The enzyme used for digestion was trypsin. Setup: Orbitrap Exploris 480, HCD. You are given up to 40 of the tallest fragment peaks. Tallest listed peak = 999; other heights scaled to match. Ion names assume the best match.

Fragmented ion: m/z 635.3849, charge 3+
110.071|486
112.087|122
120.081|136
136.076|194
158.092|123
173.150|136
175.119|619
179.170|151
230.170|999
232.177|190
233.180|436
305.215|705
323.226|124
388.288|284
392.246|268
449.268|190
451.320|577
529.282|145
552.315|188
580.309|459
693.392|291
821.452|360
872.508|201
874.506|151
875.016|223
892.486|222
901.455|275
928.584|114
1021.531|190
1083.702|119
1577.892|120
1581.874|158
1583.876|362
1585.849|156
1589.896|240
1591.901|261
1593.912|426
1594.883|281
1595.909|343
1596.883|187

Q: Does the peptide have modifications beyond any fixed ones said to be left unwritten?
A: Yes. On the peptide: a TMTpro tag on the N-terminus, a TMTpro tag on K8 and a TMTpro tag on K9.

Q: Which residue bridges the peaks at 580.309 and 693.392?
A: They sit 113.083 apart, and that matches leucine or isoleucine (L/I) (residue mass 113.084).

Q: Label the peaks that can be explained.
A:
305.215  whole tag
392.246  b1
449.268  b2
451.320  y1
552.315  a3
580.309  b3
693.392  b4
821.452  b5
892.486  b6
1021.531  b7
1083.702  y4

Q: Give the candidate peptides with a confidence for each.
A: (tmtpro)-SGMLQAEK(tmtpro)K(tmtpro), near certain

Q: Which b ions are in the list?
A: b1, b2, b3, b4, b5, b6 and b7.

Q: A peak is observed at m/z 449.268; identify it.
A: At m/z 449.268 the ion is b2, which denotes the first 2 residues (SG), charge 1+.